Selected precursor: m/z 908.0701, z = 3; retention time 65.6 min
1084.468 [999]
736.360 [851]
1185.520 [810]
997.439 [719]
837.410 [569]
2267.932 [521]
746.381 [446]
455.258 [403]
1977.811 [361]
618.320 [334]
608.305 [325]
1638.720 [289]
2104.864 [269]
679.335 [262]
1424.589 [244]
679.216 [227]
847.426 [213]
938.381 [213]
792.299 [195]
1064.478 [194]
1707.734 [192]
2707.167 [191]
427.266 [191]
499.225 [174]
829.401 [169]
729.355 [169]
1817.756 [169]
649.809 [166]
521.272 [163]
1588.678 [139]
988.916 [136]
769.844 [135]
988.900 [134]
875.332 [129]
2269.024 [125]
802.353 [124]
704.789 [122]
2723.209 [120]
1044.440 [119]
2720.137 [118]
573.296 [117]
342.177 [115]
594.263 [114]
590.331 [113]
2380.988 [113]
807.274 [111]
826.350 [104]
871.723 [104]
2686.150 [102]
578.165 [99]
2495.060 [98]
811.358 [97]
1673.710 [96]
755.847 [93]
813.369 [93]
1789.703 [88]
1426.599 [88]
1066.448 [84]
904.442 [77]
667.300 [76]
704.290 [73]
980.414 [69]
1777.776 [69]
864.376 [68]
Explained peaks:
| m/z | ion |
|---|---|
| 342.177 | b3 |
| 427.266 | a4 |
| 455.258 | b4 |
| 499.225 | y9^2+ |
| 521.272 | y4 |
| 608.305 | y5 |
| 618.320 | b5 |
| 649.809 | y12^2+ |
| 679.335 | y6 |
| 729.355 | b6-NH3 |
| 736.360 | y7 |
| 746.381 | b6 |
| 837.410 | y8 |
| 847.426 | b7 |
| 904.442 | b8 |
| 938.381 | y17^2+ |
| 980.414 | y9-NH3 |
| 988.916 | y18^2+ |
| 997.439 | y9 |
| 1064.478 | b9 |
| 1066.448 | y10-H2O |
| 1084.468 | y10 |
| 1185.520 | y11 |
| 1424.589 | b12 |
| 1638.720 | b14 |
| 1707.734 | b15-H2O |
| 2104.864 | y19 |
| 2267.932 | y20 |
| 2380.988 | y21 |
| 2495.060 | y22 |
Top candidate: NLNLYQTGC(cam)AC(cam)EITSC(cam)TGASC(cam)LTK - very strong
PTMs: carbamidomethylation on C9, carbamidomethylation on C11, carbamidomethylation on C16 and carbamidomethylation on C21
Elemental formula: C109H180N32O41S4
Precursor error: +0.7 ppm
Matched intensity: 69%
Protein match: Metalloproteinase inhibitor 3-like isoform X1 (LOC113054935, A0A6P6KW45)
Position in protein: 131-154
Neutral mass: 2721.188 Da

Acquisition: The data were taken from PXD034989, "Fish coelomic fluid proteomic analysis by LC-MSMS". Proteins were subjected to digestion with trypsin. Spectra were acquired on timsTOF Pro.